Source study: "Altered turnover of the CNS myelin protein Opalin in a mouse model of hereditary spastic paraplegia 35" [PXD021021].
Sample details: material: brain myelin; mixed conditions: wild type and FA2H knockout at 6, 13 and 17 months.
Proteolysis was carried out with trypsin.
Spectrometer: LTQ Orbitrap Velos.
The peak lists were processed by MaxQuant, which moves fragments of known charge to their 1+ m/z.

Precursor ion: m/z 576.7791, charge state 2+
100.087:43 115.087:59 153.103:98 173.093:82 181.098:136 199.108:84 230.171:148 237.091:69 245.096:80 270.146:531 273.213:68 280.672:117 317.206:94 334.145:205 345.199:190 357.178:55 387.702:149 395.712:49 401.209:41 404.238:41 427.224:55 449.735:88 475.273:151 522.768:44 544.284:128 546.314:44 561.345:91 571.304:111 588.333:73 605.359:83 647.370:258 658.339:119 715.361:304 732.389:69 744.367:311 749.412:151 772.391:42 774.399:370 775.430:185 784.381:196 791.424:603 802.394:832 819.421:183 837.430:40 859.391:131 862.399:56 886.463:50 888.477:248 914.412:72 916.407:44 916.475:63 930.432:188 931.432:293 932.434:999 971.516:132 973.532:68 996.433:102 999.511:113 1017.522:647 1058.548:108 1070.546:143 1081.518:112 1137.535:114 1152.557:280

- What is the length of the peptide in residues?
  Length: 9 residues.

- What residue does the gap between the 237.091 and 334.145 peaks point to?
  With a residue mass of 97.053, proline (P) matches the gap of 97.054.

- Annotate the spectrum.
  237.091 -> y2; 334.145 -> y3; 345.199 -> b1; 588.333 -> b3; 732.389 -> b5; 819.421 -> b6; 916.475 -> b7; 173.093 -> y2-64; 270.146 -> y3-64; 357.178 -> y4-64; 744.367 -> y8-64; 571.304 -> b3-17; 658.339 -> b4-17; 715.361 -> b5-17; 802.394 -> b6-17; 401.209 -> b6-18(2+); 449.735 -> b7-18(2+); 999.511 -> b8-64; 317.206 -> a1; 404.238 -> a2; 791.424 -> a6; 888.477 -> a7; 1152.557 -> prec; 230.171 -> intact tag

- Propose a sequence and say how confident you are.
  (tmt)-DSRSGSPM(ox)A
Confidence: secure
Also possible: none

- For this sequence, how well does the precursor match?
  The calculated value is m/z 576.7795, and the resulting error is -0.6 ppm.

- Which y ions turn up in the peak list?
  y2 and y3.

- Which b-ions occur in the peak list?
  b1, b3, b5, b6 and b7.